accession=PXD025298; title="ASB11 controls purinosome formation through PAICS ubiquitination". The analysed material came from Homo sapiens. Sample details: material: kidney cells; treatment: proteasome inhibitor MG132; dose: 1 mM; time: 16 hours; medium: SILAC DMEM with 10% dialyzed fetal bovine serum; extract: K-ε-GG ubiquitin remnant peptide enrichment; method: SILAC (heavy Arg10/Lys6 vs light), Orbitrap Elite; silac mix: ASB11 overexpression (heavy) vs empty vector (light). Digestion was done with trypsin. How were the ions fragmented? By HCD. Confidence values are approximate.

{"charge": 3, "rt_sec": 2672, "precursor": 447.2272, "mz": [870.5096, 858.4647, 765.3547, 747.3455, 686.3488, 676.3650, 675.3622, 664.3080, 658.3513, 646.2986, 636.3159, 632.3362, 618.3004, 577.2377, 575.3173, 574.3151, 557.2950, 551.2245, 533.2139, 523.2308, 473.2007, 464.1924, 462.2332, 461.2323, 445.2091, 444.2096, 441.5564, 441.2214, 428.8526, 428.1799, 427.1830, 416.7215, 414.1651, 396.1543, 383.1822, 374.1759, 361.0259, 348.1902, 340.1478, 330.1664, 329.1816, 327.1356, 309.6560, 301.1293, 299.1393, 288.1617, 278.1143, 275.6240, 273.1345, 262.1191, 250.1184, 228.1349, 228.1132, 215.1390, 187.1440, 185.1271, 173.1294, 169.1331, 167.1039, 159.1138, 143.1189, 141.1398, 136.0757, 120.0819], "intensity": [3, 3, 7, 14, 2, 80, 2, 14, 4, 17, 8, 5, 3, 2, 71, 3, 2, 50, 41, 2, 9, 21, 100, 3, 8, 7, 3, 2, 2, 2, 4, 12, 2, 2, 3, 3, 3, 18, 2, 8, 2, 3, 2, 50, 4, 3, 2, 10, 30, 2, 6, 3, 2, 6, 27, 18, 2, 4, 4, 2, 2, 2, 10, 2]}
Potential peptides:
1. HYYSITINYR(+10.01) [99%]
Mods: a heavy SILAC label on R10; Elemental formula: C56[13C]6H88N12[15N]4O17; Matched intensity: 85%; Backbone bonds with an ion: 8 of 9; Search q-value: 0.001; From protein: 26S proteasome non-ATPase regulatory subunit 14 (PSMD14, O00487)
Fragment ions:
- y1, 185.1271
- y2, 348.1902
- y3, 462.2332
- y4, 575.3173
- y4^2, 288.1617
- y5, 676.3650
- b2, 301.1293
- b3, 464.1924
- b4, 551.2245
- b5, 664.3080
- b6, 765.3547
- b6^2, 383.1822
- y3-17, 445.2091
- y5-18, 658.3513
- y7-18, 858.4647
- b4-18, 533.2139
- b5-18, 646.2986
- b6-18, 747.3455
- b6-18^2, 374.1759
- a2, 273.1345
- a4, 523.2308
- a5, 636.3159
- prec-18^3, 441.2214
- prec-17^3, 441.5564
- int IT-28, 187.1440
- int IT, 215.1390
- int IN, 228.1349
- int NY-28, 250.1184
- int NY, 278.1143
- int YY-28, 299.1393
- int YY, 327.1356
- int TIN, 329.1816
- int YYS-18, 396.1543
- int YYS, 414.1651
- immonium Y, 136.0757